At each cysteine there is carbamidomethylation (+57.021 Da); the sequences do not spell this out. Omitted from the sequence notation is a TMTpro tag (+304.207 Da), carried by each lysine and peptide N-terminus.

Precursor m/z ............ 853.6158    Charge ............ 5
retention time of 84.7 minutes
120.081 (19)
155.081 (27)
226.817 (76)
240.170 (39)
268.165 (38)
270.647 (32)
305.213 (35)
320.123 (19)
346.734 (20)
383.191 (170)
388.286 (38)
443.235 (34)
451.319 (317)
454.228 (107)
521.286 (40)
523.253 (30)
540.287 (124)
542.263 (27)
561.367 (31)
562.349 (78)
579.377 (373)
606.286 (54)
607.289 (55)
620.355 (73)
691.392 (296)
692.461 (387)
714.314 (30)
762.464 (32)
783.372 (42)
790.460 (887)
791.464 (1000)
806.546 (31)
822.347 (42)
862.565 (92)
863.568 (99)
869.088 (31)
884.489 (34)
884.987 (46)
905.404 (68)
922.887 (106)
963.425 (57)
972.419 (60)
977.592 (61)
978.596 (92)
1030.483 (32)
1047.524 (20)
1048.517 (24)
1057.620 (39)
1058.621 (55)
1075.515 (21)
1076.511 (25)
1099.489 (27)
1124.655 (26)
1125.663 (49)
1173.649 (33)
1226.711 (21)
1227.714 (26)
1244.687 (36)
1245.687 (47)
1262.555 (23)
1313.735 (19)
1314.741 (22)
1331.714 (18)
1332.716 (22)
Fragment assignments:
- y4+, 443.235
- y5+, 540.287
- y5++, 270.647
- y7+, 783.372
- y10+, 1099.489
- y11+, 1262.555
- b6+, 1030.483
- b9++, 714.314
- b11++, 822.347
- b13++, 922.887
- b14++, 972.419
- F immonium, 120.081
- tag ion, 305.213
Ranking:
1) EGNDFYHEMTDSNVIDKVSLVYGQMNEPPGNR (fairly confident, 90%)
PTMs: only the fixed ones | Molecular formula: C172[13C]14H285N45[15N]4O61S2 | Monoisotopic mass: 4263.0498 Da | Share of listed intensity explained: 10%
Apparently also in the isolation window: SEVAVPGIDASTFDGIIQK [z=3] - y1+ 451.319, b2+ 521.286, y2+ 579.377, b3+ 620.355, b4+ 691.392, y3+ 692.461, b5+ 790.460, y5+ 862.565, y6+ 977.592, b8+ 1057.620, y7+ 1124.655

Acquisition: The enzyme used for digestion was trypsin. Measurements were performed with Orbitrap Fusion Lumos as the instrument.